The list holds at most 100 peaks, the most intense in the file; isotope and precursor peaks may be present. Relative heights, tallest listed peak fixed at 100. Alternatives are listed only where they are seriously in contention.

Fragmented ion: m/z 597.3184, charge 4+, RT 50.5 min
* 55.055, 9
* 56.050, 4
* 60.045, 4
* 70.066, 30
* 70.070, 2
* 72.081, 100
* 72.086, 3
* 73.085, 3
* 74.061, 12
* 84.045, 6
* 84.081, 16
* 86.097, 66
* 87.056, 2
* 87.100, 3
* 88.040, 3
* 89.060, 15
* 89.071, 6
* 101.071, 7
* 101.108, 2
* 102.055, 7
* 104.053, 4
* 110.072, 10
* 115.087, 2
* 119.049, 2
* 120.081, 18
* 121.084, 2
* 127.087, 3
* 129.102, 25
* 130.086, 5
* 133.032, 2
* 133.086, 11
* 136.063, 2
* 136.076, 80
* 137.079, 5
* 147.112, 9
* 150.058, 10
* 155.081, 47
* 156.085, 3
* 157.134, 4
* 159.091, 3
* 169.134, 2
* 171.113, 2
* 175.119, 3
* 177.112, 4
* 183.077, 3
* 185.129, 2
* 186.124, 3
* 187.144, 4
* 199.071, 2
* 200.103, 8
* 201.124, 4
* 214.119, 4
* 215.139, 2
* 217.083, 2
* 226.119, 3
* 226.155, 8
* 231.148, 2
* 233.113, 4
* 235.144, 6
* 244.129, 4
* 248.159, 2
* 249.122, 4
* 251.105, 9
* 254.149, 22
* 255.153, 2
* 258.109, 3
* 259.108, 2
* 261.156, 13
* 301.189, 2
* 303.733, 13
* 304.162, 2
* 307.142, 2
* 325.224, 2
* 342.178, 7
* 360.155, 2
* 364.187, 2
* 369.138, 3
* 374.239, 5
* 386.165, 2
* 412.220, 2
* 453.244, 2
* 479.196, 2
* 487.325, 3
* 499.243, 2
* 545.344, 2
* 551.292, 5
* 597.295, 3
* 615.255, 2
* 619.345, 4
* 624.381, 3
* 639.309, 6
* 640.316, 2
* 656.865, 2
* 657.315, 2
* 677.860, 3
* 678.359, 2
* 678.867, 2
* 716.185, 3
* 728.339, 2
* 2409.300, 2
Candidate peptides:
1. AQADAISLYVPGVPENHHLINK - 0.90
Molecular formula: C107H168N30O32; Bond coverage: 10 of 21; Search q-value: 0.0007; Termini: one end was not made by the enzyme
Marked peaks: y(1) = 147.112, y(1)^2 = 74.061, y(2) = 261.156, y(3) = 374.239, y(4) = 487.325, y(5) = 624.381, y(9)^2 = 551.292, y(12)^2 = 677.860, b(2) = 200.103, b(4) = 386.165, b(7) = 657.315, y(1)-H2O = 129.102, y(1)-NH3 = 130.086, y(2)-NH3 = 244.129, b(2)-NH3 = 183.077, b(4)-NH3 = 369.138, b(7)-H2O = 639.309, internal-PG-CO = 127.087, internal-PG = 155.081, internal-AI-CO = 157.134, internal-AI = 185.129, internal-IS = 201.124, internal-VPG = 254.149, internal-ADA = 258.109, internal-SLY = 364.187, imm S = 60.045, imm P = 70.066, imm V = 72.081, imm E-H2O = 84.045, imm K-NH3 = 84.081, imm L/I = 86.097, imm N = 87.056, imm D = 88.040, imm Q = 101.071, imm K = 101.108, imm E = 102.055, imm H = 110.072, imm Y = 136.076, imm V+i = 73.085, imm L/I+i = 87.100, imm Y+i = 137.079, internal-PG+i = 156.085, internal-VPG+i = 255.153, b(7)-H2O+i = 640.316, y(12)^2+i = 678.359, y(12)^2+2i = 678.867

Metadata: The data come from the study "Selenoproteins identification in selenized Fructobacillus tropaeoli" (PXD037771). Organism: Fructobacillus tropaeoli. Cell-free extract separated by SEC (Superdex 200) with ICP-MS detection of Se; main peak collected, reduced (DTT), alkylated (iodoacetamide), trypsin digested on filter; nanoLC C18 90 min gradient, Q Exactive HF MS/MS. Experimental condition: strain: CRL 2034; material: cell-free extract; medium: MRSf; time: 24 h growth; extract: size-exclusion chromatography selenium peak fraction, trypsin digest. The sample was digested using trypsin. Tandem mass spectra were obtained on Q Exactive HF by means of HCD fragmentation.